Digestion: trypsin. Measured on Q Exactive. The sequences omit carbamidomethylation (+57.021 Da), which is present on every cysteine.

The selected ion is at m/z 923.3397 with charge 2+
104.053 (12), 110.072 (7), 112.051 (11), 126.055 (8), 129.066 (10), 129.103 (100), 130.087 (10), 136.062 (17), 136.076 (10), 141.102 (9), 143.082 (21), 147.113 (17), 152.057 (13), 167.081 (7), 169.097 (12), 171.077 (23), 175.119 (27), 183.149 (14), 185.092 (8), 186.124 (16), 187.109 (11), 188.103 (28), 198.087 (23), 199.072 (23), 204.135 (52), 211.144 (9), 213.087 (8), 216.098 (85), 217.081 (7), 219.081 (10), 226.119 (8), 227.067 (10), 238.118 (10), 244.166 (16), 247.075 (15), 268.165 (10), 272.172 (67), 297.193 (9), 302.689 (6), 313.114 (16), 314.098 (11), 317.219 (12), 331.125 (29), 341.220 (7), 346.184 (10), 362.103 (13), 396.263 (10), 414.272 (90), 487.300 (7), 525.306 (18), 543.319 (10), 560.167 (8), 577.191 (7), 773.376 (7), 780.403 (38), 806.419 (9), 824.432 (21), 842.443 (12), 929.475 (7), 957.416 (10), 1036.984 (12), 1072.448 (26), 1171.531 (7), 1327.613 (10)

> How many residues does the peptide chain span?
The peptide is 16 residues long.

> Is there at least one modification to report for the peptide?
Yes, it has phosphorylation on S8.

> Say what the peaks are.
  147.113 y1 +K
  204.135 y2 +G
  317.219 y3 +L
  414.272 y4 +P
  543.319 y5 +E
  773.376 y7 +DD
  216.098 b2 +NT
  331.125 b3 +D
  577.191 b5 +MD
  129.103 y1-H2O
  130.087 y1-NH3
  186.124 y2-H2O
  187.109 y2-NH3
  396.263 y4-H2O
  525.306 y5-H2O
  957.416 y9-H3PO4
  1072.448 y10-H3PO4
  198.087 b2-H2O
  199.072 b2-NH3
  313.114 b3-H2O
  314.098 b3-NH3
  560.167 b5-NH3
  188.103 a2
  183.149 internal-PL-CO
  211.144 internal-PL
  217.081 internal-TD
  219.081 internal-DM-CO
  247.075 internal-DM
  268.165 internal-PLG
  362.103 internal-DMD
  104.053 Imm-M

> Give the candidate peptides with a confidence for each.
NTDMDVDS[Phospho]DDDEPLGK (prob. 99%)

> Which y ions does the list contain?
y1, y2, y3, y4, y5 and y7.

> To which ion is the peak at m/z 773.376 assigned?
The annotation at m/z 773.376 is y7, which stands for the last 7 residues (DDEPLGK), charge 1+.

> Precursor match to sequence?
Since the calculated m/z is 923.3402, the error works out to -0.6 ppm.